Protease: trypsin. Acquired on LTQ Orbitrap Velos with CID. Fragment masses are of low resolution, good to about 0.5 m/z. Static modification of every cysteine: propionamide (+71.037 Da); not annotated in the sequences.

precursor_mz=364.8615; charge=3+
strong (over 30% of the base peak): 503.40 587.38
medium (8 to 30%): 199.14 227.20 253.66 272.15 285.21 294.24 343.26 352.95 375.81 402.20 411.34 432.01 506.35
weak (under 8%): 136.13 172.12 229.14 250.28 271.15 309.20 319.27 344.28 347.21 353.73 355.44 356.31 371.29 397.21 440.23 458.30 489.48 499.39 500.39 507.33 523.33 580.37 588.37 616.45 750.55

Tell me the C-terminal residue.
The residue is arginine (R).

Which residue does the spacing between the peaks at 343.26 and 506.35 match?
The spacing of 163.09 matches tyrosine (Y), whose residue mass is 163.06.

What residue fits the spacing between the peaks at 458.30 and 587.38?
Subtraction gives 129.08, which matches the residue mass of glutamate (E) (129.04).

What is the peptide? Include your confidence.
1. KELSEYAPR - 0.99

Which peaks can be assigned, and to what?
mz,ion
136.13,imm Y
172.12,y3++
253.66,y4++
272.15,y2+
285.21,b5-H2O++
294.24,b5++
343.26,y3+
352.95,y6-H2O++
371.29,b3+
375.81,b6++
402.20,b7-H2O++
411.34,b7++
458.30,b4+
506.35,y4+
507.33,y4+ isotope
587.38,b5+
588.37,b5+ isotope
750.55,b6+

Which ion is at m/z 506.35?
What appears at m/z 506.35 is y4+, namely the last 4 residues (YAPR), charge 1+.

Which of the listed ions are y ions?
y2, y3 and y4.

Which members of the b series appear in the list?
b3, b4, b5, b6 and b7.